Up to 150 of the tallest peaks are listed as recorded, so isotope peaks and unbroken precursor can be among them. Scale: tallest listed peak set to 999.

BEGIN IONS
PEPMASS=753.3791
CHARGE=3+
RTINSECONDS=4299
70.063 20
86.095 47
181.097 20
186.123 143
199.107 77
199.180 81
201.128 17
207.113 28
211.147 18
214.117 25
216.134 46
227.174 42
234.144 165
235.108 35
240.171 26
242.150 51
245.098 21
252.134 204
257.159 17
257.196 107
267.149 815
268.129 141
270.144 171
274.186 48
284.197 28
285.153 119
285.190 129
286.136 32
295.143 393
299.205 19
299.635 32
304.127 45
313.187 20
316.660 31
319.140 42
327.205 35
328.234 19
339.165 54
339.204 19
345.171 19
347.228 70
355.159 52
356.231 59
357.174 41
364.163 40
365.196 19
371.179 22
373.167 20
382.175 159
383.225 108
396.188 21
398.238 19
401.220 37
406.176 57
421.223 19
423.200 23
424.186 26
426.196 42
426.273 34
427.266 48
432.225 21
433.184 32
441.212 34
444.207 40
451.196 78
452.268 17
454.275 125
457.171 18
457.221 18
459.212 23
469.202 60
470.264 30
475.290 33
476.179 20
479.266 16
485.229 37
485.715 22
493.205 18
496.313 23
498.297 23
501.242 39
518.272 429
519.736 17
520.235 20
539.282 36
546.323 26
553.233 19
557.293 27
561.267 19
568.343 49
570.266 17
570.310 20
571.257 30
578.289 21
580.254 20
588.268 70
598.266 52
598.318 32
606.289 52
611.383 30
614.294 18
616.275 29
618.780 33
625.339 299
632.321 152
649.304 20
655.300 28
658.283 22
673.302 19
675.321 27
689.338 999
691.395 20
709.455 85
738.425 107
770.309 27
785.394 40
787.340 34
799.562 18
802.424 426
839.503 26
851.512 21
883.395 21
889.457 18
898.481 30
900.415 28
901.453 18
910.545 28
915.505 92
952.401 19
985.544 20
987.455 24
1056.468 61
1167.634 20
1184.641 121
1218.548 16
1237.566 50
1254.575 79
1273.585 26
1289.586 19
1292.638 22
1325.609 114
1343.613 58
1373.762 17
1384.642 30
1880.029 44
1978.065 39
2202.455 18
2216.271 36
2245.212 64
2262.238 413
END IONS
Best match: FFSSFGNLSSPTAILGNPM(ox)VR
Confidence: 98%
Close rivals: none
Elemental formula: C102H156N26O30S; Mass error: -2.1 ppm; Explained intensity: 64%; Cleavages seen: 16 of 20; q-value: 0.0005; Order not shown by the fragments: P11-A13, V20-R21
Annotation: y2 = 274.186, y3 = 421.223, y4 = 518.272, y5 = 632.321, y5^2+ = 316.660, y6 = 689.338, y6^2+ = 345.171, y7 = 802.424, y8 = 915.505, y11 = 1184.641, b2 = 295.143, b3 = 382.175, b4 = 469.202, b5 = 616.275, b6 = 673.302, b7 = 787.340, b8 = 900.415, b9 = 987.455, b13 = 1343.613, y2-NH3 = 257.159, y4-CH4SO = 454.275, y4-NH3 = 501.242, y6-CH4SO = 625.339, y7-CH4SO = 738.425, y7-NH3 = 785.394, y8-CH4SO = 851.512, y8-NH3 = 898.481, b3-H2O = 364.163, b4-H2O = 451.196, b5-H2O = 598.266, b7-NH3 = 770.309, b8-NH3 = 883.395, b10-H2O = 1056.468, b12-H2O = 1254.575, b13-H2O = 1325.609, a2 = 267.149, a4 = 441.212, int. PT-H2O = 181.097, int. PT = 199.107, int. IL-CO = 199.180, int. FS-CO = 207.113, int. IL = 227.174, int. FS = 235.108, int. PTA-H2O = 252.134, int. SPT-H2O = 268.129, int. PTA = 270.144, int. ILG = 284.197, int. GNL = 285.153, int. SPT = 286.136, int. FGN = 319.140, int. SPTA = 357.174, int. SSPT = 373.167, int. PTAI = 383.225, int. ILGN = 398.238, int. FGNL = 432.225, int. PTAIL = 496.313, immonium P = 70.063, immonium L/I = 86.095

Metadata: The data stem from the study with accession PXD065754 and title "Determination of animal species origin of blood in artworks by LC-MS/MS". Recorded for this sample: extract: tryptic peptide digest. Proteins were subjected to digestion with trypsin. The mass spectrometer used for acquisition was timsTOF HT.